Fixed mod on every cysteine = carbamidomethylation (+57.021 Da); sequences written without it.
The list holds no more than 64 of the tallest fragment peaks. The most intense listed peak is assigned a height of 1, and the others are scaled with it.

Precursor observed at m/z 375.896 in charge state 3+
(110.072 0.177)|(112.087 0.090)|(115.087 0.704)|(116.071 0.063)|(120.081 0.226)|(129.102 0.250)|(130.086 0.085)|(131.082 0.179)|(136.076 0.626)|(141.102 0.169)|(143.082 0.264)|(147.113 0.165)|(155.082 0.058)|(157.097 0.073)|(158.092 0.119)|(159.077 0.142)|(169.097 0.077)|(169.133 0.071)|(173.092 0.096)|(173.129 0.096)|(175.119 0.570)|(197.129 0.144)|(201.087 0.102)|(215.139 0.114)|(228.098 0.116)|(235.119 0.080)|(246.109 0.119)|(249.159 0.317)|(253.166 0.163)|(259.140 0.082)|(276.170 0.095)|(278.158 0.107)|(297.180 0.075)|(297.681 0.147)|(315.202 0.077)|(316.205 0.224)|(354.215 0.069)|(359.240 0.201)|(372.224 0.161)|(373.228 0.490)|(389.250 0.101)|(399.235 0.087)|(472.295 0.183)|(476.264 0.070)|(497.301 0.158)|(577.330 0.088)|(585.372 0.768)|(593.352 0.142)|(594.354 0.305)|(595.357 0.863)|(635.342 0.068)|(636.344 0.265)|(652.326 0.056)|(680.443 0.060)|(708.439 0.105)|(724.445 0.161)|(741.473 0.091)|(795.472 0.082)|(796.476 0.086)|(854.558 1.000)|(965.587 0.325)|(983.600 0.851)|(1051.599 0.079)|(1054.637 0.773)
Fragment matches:
mz,ion
175.119,y(1)+ +R
276.170,y(2)+ +T
389.250,y(3)+ +L
585.372,y(5)+ +PV
741.473,y(6)+ +R
854.558,y(7)+ +L
983.600,y(8)+ +E
1054.637,y(9)+ +A
143.082,b(2)+ +AA
158.092,y(1)-NH3+
259.140,y(2)-NH3+
372.224,y(3)-NH3+
724.445,y(6)-NH3+
965.587,y(8)-H2O+
115.087,a(2)+
169.133,int(PV-CO)
173.092,int(AE-CO)
197.129,int(PV)
201.087,int(AE)
215.139,int(LT)
399.235,int(ELR)
112.087,imm(R-NH3)
Hits:
#1 AAELRPVLTR | 99%
Calculated mass: 1124.6666 Da
Cleavages seen: 8 of 9
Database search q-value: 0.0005

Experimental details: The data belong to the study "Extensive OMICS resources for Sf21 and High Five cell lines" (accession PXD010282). The study covers Spodoptera frugiperda and Trichoplusia ni. Sample conditions: strain: Sf21; material: cells; extract: tryptic peptides, high pH reversed-phase prefractionated; method: MaxQuant Andromeda peak list, HCD FTMS. Cleaved with trypsin. Peaks come from MaxQuant's processed lists, in which most multiply charged fragments are given as 1+.